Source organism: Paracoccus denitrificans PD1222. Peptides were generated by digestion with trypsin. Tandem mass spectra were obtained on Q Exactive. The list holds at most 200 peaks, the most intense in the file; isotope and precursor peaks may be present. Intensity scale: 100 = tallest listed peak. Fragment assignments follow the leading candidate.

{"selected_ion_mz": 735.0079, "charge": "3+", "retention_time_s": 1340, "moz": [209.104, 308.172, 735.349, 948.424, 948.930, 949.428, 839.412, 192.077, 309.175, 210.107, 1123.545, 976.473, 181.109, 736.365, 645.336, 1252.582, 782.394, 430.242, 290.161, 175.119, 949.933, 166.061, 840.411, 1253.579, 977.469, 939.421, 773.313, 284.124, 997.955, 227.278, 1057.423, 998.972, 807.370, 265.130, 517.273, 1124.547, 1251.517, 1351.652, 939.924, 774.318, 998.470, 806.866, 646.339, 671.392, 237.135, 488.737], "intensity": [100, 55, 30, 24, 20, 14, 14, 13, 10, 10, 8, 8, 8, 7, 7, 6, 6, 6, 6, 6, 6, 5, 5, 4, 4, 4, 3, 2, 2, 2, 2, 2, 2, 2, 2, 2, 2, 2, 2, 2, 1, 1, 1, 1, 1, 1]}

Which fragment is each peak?
ion	m/z
y1	175.119
y4	430.242
y5	517.273
y7	645.336
y8	782.394
y9	839.412
y10	976.473
y10++	488.737
y11	1123.545
y12	1252.582
y13	1351.652
y15++	806.866
y18++	948.424
y19++	997.955
b2	209.104
b3	308.172
y18-H2O++	939.421
b3-H2O	290.161
a2	181.109
int. HV	237.135
int. PAD	284.124
b2 isotope	210.107
b3 isotope	309.175
y7 isotope	646.339
y15++ isotope	807.370
y9 isotope	840.411
y18-H2O++ isotope	939.924
y18++ isotope	948.930
y18++ 2nd isotope	949.428
y18++ 3rd isotope	949.933
y10 isotope	977.469
y11 isotope	1124.547
y12 isotope	1253.579

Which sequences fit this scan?
  AHVPADC[+57.0215]TVEFHGHGASPASR: 0.99